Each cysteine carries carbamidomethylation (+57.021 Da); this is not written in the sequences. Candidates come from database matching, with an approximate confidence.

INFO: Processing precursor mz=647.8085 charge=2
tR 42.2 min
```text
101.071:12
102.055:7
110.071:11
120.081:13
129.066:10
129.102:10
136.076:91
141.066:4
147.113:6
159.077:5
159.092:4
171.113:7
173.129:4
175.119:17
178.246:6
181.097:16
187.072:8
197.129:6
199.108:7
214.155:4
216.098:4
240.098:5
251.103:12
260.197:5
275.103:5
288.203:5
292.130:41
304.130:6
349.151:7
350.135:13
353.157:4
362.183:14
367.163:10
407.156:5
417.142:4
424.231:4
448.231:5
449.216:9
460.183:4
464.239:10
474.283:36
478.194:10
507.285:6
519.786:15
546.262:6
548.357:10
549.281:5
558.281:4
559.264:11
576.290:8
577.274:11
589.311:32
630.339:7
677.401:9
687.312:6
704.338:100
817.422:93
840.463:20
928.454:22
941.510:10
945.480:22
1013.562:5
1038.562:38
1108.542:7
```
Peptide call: ADYQIN(deam)DWLR
Confidence in the match: high
Modified residues: deamidation on N6; Chemical formula: C58H83N15O19; Calculated mass: 1293.5990 Da; Matched intensity: 61%; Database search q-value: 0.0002; Precursor neutral mass: 1293.602 Da
Identified fragments:
y5 704.338
y6 817.422
immonium Y 136.076
internal-YQ 292.130
y3 474.283
y4 589.311
y7-NH3 928.454
y7 945.480
y1 175.119
b3 350.135
immonium Q 101.071
b4 478.194
y7-H2O^2 464.239
b2 187.072
y8 1108.542
y8-NH3^2 546.262
y5-NH3 687.312
internal-DYQ 407.156
a2 159.077
y2 288.203
immonium W 159.092
internal-N(deam)DW 417.142
b4-H2O 460.183

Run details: In terms of species, the sample is from Prevotella intermedia ATCC 25611 = DSM 20706. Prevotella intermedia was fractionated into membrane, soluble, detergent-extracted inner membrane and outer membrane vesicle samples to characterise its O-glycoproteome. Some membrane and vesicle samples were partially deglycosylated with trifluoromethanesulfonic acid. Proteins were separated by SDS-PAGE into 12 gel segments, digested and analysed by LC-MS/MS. Sample details: strain: ATCC 25611. The protease here was trypsin. These spectra were measured on Orbitrap Fusion Lumos.